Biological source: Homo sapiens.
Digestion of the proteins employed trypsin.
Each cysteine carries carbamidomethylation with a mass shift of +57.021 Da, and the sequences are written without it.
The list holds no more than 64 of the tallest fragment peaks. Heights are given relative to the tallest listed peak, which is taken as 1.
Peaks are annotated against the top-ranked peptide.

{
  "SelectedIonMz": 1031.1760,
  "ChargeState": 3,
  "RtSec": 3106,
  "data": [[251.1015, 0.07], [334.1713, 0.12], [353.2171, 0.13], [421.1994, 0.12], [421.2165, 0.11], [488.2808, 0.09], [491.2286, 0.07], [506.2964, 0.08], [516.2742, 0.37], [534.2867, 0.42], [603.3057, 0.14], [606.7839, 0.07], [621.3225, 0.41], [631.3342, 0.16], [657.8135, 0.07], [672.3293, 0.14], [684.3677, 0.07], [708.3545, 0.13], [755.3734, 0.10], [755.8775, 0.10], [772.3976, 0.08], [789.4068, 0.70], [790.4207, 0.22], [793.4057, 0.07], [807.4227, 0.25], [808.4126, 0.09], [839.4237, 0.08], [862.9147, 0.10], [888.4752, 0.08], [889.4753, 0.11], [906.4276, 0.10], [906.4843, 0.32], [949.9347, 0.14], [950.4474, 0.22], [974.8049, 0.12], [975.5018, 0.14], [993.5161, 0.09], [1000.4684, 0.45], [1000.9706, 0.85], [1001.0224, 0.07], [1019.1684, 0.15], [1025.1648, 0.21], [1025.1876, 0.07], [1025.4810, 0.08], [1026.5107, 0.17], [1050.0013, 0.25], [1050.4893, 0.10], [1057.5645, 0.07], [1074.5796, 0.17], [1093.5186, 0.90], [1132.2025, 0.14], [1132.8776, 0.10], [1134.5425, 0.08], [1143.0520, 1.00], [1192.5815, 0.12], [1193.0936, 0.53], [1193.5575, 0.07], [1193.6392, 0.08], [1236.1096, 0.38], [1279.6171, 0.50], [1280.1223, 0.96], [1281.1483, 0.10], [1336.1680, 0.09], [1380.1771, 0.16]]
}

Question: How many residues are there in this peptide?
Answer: Residues: 30.

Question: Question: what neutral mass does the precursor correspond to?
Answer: 3090.506 Da [(m/z − 1.00728) × 3].

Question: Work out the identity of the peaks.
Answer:
y6 631.3342
y8 839.4237
y11 2+ 606.7839
y14 2+ 755.3734
y16 2+ 862.9147
y17 2+ 906.4276
y18 2+ 949.9347
y19 2+ 1000.4684
y20 2+ 1050.0013
y21 2+ 1093.5186
y22 2+ 1143.0520
y23 2+ 1192.5815
y24 2+ 1236.1096
y26 2+ 1336.1680
b3 334.1713
b4 421.1994
b5 534.2867
b6 621.3225
b7 708.3545
b8 807.4227
b9 906.4843
b10 993.5161
b12 1193.6392
b25 2+ 1279.6171
y22-NH3 2+ 1134.5425
b5-H2O 516.2742
b6-H2O 603.3057
b8-H2O 789.4068
b9-H2O 888.4752
b10-H2O 975.5018
b11-H2O 1074.5796
a5 506.2964
precursor-H2O 3+ 1025.1876
precursor-NH3 3+ 1025.4810
internal YS 251.1015
y14 2+ isotope 755.8775
y19 2+ isotope 1000.9706
b25 2+ isotope 1280.1223

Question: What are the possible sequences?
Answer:
* GLYSLSSVVSVTSSSQPVTCNVAHPATNTK: 0.99